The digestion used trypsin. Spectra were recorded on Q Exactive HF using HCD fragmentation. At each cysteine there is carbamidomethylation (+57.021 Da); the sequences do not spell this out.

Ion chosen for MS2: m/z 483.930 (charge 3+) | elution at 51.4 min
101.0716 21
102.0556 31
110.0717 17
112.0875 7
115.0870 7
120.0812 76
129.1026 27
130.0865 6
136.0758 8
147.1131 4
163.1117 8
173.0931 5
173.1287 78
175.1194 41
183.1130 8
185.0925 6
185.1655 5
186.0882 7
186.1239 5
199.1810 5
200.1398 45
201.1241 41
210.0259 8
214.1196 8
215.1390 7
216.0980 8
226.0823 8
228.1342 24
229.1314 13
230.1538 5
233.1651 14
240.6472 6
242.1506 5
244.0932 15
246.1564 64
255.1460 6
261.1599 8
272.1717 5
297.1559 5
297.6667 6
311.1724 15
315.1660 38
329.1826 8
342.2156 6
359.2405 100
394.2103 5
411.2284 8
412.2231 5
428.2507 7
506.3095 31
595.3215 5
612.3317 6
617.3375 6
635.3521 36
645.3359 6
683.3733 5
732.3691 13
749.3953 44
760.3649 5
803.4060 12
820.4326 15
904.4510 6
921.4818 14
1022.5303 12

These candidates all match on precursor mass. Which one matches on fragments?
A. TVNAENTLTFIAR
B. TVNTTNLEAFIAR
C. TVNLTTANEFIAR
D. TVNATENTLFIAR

Best fit: C

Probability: 0.99
Fragment assignments:
immonium E: 102.0556
immonium R-NH3: 112.0875
immonium F: 120.0812
int(TA): 173.0931
a2: 173.1287
y1: 175.1194
b2-H2O: 183.1130
int(AN): 186.0882
int(VN-CO): 186.1239
int(NL-CO): 200.1398
b2: 201.1241
int(VN): 214.1196
int(LT): 215.1390
int(NE-CO): 216.0980
int(NE-H2O): 226.0823
int(NL): 228.1342
y2-NH3: 229.1314
int(FI-CO): 233.1651
int(NE): 244.0932
y2: 246.1564
int(FI): 261.1599
b3-H2O: 297.1559
int(NLT-H2O): 311.1724
b3: 315.1660
int(NLT): 329.1826
y3-NH3: 342.2156
y3: 359.2405
b4-NH3: 411.2284
b4: 428.2507
y4: 506.3095
b6-H2O: 612.3317
y5-H2O: 617.3375
y5: 635.3521
b7-H2O: 683.3733
y6-NH3: 732.3691
y6: 749.3953
y7-NH3: 803.4060
y7: 820.4326
y8-NH3: 904.4510
y8: 921.4818
y9: 1022.5303